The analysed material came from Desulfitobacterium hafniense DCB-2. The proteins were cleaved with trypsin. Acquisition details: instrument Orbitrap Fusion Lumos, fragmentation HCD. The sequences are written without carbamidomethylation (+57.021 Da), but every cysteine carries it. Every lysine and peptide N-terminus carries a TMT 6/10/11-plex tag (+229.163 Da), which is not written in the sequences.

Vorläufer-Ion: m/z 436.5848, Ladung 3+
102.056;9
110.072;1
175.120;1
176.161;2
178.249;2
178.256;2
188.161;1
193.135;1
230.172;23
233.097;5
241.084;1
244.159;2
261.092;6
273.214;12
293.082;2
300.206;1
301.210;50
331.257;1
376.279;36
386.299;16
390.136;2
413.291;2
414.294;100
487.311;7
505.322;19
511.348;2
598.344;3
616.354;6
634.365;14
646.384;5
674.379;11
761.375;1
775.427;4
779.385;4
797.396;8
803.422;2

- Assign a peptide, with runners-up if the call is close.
  #1 ALPM(diox)EEK, highly likely

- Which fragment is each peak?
  414.294 -> b2; 301.210 -> b1; 376.279 -> y1; 230.172 -> intact tag; 505.322 -> y2; 386.299 -> a2; 634.365 -> y3; 273.214 -> a1; 674.379 -> b4; 102.056 -> immonium E; 797.396 -> y4; 487.311 -> y2-H2O; 261.092 -> int. PM(diox); 616.354 -> y3-H2O; 646.384 -> a4; 233.097 -> int. PM(diox)-CO; 779.385 -> y4-H2O; 775.427 -> a5; 390.136 -> int. PM(diox)E; 511.348 -> b3; 244.159 -> y2-H2O²⁺; 293.082 -> int. M(diox)E; 803.422 -> b5

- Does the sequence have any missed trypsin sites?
  No missed sites.

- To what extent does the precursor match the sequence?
  Error in ppm: +9.0 (calculated m/z 436.5809).

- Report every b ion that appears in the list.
  b1, b2, b3, b4 and b5.